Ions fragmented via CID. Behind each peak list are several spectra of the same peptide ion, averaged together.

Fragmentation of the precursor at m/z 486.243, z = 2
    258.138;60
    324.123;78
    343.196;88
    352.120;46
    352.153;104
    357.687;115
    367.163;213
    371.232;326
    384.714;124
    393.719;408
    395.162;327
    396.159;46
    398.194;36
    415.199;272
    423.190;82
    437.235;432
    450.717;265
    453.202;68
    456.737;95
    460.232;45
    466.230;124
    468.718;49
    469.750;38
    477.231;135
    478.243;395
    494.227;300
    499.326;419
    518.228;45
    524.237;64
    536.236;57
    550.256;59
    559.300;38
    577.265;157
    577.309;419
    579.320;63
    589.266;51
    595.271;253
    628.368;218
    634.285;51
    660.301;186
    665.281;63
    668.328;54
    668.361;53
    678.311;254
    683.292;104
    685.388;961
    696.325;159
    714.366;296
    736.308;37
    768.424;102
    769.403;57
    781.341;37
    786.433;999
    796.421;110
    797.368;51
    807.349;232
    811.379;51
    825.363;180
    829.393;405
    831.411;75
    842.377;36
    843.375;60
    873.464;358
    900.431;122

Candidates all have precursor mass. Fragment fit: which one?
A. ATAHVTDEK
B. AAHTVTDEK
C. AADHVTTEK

Option C: AADHVTTEK.

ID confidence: 99%
Ion assignments: 478.243 -> y4 | 577.309 -> y5 | 714.366 -> y6 | 357.687 -> y6(2+) | 829.393 -> y7 | 415.199 -> y7(2+) | 900.431 -> y8 | 450.717 -> y8(2+) | 395.162 -> b4 | 494.227 -> b5 | 595.271 -> b6 | 696.325 -> b7 | 825.363 -> b8 | 258.138 -> y2-H2O | 460.232 -> y4-H2O | 559.300 -> y5-H2O | 811.379 -> y7-H2O | 577.265 -> b6-H2O | 678.311 -> b7-H2O | 807.349 -> b8-H2O | 367.163 -> a4 | 466.230 -> a5 | 668.328 -> a7 | 797.368 -> a8 | 477.231 -> precursor-H2O(2+) | 324.123 -> internal-ADH | 352.153 -> internal-DHV | 423.190 -> internal-ADHV | 453.202 -> internal-DHVT | 396.159 -> b4 M+1